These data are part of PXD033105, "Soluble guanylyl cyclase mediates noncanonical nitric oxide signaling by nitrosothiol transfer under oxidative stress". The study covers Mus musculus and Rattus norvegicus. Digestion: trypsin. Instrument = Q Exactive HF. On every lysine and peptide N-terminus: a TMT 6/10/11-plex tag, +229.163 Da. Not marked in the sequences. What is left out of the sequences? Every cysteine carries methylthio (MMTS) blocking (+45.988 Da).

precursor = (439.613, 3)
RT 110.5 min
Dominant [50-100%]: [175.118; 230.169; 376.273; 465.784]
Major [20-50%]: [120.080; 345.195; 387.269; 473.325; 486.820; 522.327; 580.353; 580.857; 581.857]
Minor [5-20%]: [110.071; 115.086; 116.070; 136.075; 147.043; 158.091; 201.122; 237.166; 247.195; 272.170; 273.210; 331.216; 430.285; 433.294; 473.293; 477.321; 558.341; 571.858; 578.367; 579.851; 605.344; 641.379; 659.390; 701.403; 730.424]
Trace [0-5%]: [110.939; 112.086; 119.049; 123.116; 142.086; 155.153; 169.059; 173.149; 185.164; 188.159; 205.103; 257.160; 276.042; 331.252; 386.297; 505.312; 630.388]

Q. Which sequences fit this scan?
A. DIKDIVR
ID confidence: 95%

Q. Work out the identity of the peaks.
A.
  112.086 immonium R-NH3
  158.091 y1-NH3+
  175.118 y1+
  230.169 tag ion
  257.160 y2-NH3+
  345.195 b1+
  387.269 y3+
  465.784 b4++
  486.820 y6++
  522.327 b5++
  571.858 b6++

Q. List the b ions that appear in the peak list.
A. b1, b4, b5 and b6.

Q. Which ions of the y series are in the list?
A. y1, y3 and y6.

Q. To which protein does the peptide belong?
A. Non-SMC condensin I complex, subunit G (Ncapg, D3ZD72, Rattus norvegicus), residues 219 to 225.